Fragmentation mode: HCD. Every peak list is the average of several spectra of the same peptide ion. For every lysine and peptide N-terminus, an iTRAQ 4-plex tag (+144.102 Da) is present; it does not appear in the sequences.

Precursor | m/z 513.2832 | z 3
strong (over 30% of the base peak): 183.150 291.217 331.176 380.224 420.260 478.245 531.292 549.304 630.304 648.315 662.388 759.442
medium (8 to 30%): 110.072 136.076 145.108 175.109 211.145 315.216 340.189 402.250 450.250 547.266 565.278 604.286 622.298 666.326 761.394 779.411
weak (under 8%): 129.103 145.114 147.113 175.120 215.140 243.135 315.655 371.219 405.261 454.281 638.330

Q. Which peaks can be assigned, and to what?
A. [(145.108, "tag ion"), (183.150, "internal LP-CO"), (211.145, "internal LP"), (215.140, "internal TL"), (243.135, "internal LE"), (291.217, "y1"), (331.176, "b2"), (340.189, "internal PLE"), (371.219, "y5-H2O^2"), (380.224, "y5^2"), (402.250, "y2-H2O"), (420.260, "y2"), (450.250, "a3"), (478.245, "b3"), (531.292, "y3-H2O"), (547.266, "b4-H2O"), (549.304, "y3"), (565.278, "b4"), (638.330, "a5"), (648.315, "b5-H2O"), (662.388, "y4"), (666.326, "b5"), (759.442, "y5"), (761.394, "b6-H2O"), (779.411, "b6")]

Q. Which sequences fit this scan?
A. GEFSTLPLEEK (0.99)